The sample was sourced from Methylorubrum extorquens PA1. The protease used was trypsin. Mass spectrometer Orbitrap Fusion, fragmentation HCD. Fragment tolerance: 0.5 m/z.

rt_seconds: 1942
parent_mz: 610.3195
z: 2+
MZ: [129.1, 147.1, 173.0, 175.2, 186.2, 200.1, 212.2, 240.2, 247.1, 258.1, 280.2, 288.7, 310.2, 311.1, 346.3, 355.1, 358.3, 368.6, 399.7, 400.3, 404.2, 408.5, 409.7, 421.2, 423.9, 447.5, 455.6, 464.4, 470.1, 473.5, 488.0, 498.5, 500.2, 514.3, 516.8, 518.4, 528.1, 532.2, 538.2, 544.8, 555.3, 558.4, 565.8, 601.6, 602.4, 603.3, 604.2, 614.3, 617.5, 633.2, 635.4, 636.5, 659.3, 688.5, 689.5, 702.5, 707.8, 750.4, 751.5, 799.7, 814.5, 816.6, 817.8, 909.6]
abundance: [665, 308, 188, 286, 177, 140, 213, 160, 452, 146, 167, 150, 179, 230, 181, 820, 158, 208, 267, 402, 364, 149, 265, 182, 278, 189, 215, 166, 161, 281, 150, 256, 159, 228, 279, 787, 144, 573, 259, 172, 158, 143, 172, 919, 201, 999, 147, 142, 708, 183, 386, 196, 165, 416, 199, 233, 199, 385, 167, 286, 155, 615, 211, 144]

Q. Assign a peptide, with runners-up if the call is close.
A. (pyro)-QYEQAVATAKK (confident)

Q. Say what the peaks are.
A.
m/z 129.1: y1-H2O
m/z 147.1: y1
m/z 247.1: a2
m/z 258.1: b2-NH3
m/z 346.3: y3
m/z 404.2: b3
m/z 447.5: y4
m/z 473.5: y9²⁺
m/z 514.3: b4-H2O
m/z 518.4: y5
m/z 532.2: b4
m/z 601.6: prec-H2O²⁺
m/z 603.3: b5
m/z 604.2: b5 M+1
m/z 617.5: y6
m/z 688.5: y7
m/z 689.5: y7 M+1
m/z 702.5: b6
m/z 816.6: y8
m/z 817.8: y8 M+1